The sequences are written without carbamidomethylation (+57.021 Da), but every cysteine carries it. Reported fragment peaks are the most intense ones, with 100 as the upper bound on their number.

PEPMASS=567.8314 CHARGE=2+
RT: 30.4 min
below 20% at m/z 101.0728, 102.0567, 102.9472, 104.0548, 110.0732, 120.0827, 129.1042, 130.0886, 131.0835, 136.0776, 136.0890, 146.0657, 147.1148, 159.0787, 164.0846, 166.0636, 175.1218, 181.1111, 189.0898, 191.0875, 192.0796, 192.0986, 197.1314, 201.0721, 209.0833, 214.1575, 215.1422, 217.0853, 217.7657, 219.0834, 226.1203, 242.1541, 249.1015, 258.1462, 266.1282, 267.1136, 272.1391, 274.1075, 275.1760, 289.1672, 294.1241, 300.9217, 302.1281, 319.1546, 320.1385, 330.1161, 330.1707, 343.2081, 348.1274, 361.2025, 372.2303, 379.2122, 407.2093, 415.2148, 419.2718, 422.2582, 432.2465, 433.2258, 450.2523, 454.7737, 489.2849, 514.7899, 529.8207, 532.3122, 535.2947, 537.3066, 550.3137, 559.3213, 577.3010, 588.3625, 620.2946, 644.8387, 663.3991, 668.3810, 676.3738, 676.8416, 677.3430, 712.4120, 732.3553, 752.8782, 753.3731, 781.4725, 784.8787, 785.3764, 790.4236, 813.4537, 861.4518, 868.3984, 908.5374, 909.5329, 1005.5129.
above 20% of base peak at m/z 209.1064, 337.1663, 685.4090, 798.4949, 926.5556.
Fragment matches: 175.1218 is y1 +R, 289.1672 is y2 +N, 489.2849 is y4 +TV, 685.4090 is y6 +PV, 343.2081 is y6++, 798.4949 is y7 +I, 926.5556 is y8 +Q, 532.3122 is y9++ +H, 209.1064 is b2 +AH, 337.1663 is b3 +Q, 450.2523 is b4 +I, 272.1391 is y2-NH3, 668.3810 is y6-NH3, 781.4725 is y7-NH3, 908.5374 is y8-H2O, 909.5329 is y8-NH3, 454.7737 is y8-H2O++, 319.1546 is b3-H2O, 320.1385 is b3-NH3, 432.2465 is b4-H2O, 433.2258 is b4-NH3, 181.1111 is a2, 422.2582 is a4, 559.3213 is precursor-NH3++, 197.1314 is int. PV, 214.1575 is int. QI-CO, 242.1541 is int. QI, 266.1282 is int. HQ, 379.2122 is int. HQI, 101.0728 is imm. Q, 110.0732 is imm. H
Call: AHQIPVTVNR - 99%
Modified residues: none
Formula: C49H83N17O14
Calculated monoisotopic mass: 1133.6305 Da
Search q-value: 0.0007
Source protein: Glutamate-1-semialdehyde 2,1-aminomutase (hemL, A0A1D2KDS5)
Order not shown by the fragments: P5-V6, T7-V8

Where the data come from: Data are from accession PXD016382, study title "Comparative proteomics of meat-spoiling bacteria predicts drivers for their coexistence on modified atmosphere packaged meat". Sample conditions: material: bacterial cells; medium: meat simulation medium; time: exponential growth phase. The protease used was trypsin. The spectra come from Q Exactive HF-X, and fragmentation was by HCD.